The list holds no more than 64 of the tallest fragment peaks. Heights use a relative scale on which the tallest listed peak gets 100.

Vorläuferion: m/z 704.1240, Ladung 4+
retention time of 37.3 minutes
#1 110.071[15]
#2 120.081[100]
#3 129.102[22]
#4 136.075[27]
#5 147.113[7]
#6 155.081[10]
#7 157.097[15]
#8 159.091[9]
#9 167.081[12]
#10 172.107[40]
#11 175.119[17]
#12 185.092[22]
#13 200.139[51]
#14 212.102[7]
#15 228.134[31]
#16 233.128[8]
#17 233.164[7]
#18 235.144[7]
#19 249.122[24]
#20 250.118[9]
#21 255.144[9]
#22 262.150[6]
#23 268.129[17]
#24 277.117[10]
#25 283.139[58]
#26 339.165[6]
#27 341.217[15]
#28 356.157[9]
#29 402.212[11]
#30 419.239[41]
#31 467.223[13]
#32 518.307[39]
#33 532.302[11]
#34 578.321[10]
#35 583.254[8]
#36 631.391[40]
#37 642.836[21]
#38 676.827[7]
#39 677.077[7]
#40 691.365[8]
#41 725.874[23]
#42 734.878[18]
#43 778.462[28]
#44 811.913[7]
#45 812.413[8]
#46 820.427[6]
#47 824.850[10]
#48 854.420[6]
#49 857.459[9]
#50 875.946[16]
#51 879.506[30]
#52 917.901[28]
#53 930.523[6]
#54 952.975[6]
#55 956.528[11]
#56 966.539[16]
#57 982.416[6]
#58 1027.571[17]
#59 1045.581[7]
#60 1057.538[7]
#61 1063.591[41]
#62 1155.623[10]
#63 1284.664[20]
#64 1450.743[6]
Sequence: NIILEHHVAQEPSPGQPSTFIVPFR
Chance of being right: 99%
Elemental formula: C129H197N35O36
Monoisotopic mass: 2812.4660 Da
Error: +0.3 ppm
Order not fixed by the main ion series: N1-I2, L4-H7, P14-G15, P23-F24
Peak annotations: 175.119: y1 +R | 419.239: y3 +PF | 518.307: y4 +V | 631.391: y5 +I | 778.462: y6 +F | 879.506: y7 +T | 966.539: y8 +S | 1063.591: y9 +P | 532.302: y9++ | 228.134: b2 +NI | 341.217: b3 +I | 857.459: b7 | 956.528: b8 +V | 1027.571: b9 +A | 1155.623: b10 +Q | 578.321: b10++ | 1284.664: b11 +E | 642.836: b11++ | 691.365: b12++ +P | 734.878: b13++ +S | 811.913: b15++ +PG | 875.946: b16++ +Q | 402.212: y3-NH3 | 1045.581: y9-H2O | 1450.743: b13-H2O | 725.874: b13-H2O++ | 200.139: a2 | 155.081: internal PG | 157.097: internal PS-CO | 167.081: internal PS-H2O | 185.092: internal PS | 249.122: internal TF | 283.139: internal PGQ | 339.165: internal PSPG | 467.223: internal PSPGQ | 110.071: Imm-H | 120.081: Imm-F | 812.413: b15++ iso1

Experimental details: The origin of the sample is Homo sapiens. Conditions of this sample: material: urine; clinical group: healthy; extract: protein fraction (ultrafiltration retentate, digested); fraction: fraction 7-9; method: LC-MS/MS, Q Exactive. Fragmented using HCD.